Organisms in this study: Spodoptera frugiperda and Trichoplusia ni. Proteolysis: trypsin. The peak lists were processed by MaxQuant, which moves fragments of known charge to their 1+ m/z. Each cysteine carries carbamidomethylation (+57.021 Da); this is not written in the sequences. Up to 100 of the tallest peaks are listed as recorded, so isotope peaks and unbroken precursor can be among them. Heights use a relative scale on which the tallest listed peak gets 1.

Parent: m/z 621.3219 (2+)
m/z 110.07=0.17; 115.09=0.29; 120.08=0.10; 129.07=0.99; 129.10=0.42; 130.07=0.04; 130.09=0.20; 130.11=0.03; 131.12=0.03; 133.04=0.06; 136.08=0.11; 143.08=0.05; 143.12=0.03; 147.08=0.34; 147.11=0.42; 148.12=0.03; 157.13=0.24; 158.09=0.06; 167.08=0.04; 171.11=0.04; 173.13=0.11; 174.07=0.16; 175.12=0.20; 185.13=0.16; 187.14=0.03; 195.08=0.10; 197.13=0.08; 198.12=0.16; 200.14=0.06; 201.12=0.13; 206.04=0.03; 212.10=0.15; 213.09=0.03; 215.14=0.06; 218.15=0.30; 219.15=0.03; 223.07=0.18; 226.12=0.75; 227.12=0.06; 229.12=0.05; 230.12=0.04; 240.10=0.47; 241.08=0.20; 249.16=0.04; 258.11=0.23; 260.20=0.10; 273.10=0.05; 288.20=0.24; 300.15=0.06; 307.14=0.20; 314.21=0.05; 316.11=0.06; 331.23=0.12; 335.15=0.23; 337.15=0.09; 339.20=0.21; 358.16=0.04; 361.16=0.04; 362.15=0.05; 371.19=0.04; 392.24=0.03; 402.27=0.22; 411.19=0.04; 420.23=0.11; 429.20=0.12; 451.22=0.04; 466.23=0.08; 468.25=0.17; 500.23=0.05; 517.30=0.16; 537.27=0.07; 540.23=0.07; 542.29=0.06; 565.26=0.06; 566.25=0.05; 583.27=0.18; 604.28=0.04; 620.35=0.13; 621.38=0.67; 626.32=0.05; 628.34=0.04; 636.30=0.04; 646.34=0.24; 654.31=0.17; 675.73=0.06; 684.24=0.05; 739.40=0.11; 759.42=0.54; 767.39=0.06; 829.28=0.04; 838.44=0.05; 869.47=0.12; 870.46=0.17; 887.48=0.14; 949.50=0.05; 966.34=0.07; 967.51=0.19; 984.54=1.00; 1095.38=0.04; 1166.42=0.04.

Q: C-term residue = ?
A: That is lysine (K).

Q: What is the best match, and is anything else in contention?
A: EQPQLEDALAK
Conf.: very strong, 99%

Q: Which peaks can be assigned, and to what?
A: 129.10 [y1-H2O+] | 130.09 [y1-NH3+] | 130.11 [y1-H2O+ 13C] | 147.11 [y1+] | 148.12 [y1+ 13C] | 200.14 [y2-H2O+] | 201.12 [y2-NH3+] | 218.15 [y2+] | 219.15 [y2+ 13C] | 230.12 [a2+] | 240.10 [b2-H2O+] | 241.08 [b2-NH3+] | 258.11 [b2+] | 300.15 [DAL internal] | 314.21 [y3-NH3+] | 316.11 [EDA internal] | 331.23 [y3+] | 337.15 [b3-H2O+] | 339.20 [PQL internal] | 358.16 [LED internal] | 371.19 [QLE internal] | 402.27 [y4+] | 429.20 [LEDA internal] | 468.25 [PQLE internal] | 517.30 [y5+] | 583.27 [PQLED internal] | 628.34 [y6-H2O+] | 646.34 [y6+] | 654.31 [PQLEDA internal] | 759.42 [y7+] | 869.47 [y8-H2O+] | 870.46 [y8-NH3+] | 887.48 [y8+] | 967.51 [y9-NH3+] | 984.54 [y9+]